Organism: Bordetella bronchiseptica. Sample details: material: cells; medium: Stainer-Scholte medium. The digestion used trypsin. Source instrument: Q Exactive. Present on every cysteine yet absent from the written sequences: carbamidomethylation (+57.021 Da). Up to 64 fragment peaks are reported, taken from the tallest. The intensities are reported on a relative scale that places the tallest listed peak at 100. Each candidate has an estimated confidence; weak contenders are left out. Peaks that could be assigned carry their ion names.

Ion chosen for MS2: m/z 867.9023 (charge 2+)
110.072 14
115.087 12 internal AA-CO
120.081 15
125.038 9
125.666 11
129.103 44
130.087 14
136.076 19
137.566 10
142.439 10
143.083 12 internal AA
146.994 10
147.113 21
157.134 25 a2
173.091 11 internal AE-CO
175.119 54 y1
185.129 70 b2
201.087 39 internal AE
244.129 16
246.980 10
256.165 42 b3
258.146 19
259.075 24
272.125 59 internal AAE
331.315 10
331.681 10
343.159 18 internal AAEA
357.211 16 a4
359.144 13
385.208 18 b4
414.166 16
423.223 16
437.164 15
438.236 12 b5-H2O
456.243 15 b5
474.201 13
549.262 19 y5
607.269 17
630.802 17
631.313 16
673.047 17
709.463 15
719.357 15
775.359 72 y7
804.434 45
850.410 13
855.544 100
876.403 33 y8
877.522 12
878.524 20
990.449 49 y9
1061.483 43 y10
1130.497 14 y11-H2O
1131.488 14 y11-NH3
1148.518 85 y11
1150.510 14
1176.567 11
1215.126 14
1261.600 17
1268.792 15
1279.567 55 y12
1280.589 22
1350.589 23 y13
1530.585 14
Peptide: LAAEAMSANTPESTGER (almost certain, 99%)
Modifications: none | Calculated mass: 1733.7890 Da | Precursor error: +0.6 ppm | Intensity explained: 52% | Order taken from the database: L1-A2, P11-E12, S13-E16